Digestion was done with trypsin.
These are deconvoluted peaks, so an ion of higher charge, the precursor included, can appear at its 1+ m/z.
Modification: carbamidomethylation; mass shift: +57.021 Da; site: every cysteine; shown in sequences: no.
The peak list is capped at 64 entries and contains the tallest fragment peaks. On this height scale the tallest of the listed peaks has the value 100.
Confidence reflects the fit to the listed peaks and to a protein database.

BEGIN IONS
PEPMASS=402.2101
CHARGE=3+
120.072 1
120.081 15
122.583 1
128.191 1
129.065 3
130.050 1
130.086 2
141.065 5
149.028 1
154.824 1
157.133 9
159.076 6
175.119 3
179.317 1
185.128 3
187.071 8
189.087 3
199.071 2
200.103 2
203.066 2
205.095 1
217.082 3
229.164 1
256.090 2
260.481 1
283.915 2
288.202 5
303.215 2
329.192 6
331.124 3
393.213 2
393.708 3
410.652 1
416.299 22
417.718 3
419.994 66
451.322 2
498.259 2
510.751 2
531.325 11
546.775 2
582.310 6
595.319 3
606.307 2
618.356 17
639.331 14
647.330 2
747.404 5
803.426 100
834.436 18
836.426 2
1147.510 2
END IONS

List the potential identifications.
LAGESESN(deam)LRK
Est. probability: 0.99

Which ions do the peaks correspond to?
y3: 416.299
y7: 834.436
y5: 618.356
y4: 531.325
a2: 157.133
y6: 747.404
b2: 185.128
y7++: 417.718
y2: 303.215
y9++: 510.751
y1-NH3: 130.086

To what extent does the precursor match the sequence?
Theory gives m/z 402.2105; the error is then -0.9 ppm.

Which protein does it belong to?
vesicle-fusing ATPase (LOC118265900, A0A2H1V392, Spodoptera frugiperda), residues 277 to 287; the same sequence is also encoded elsewhere (other genes: 1).

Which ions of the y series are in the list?
y2, y3, y4, y5, y6, y7 and y9.

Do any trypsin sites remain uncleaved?
Count: 1. Location: after R10.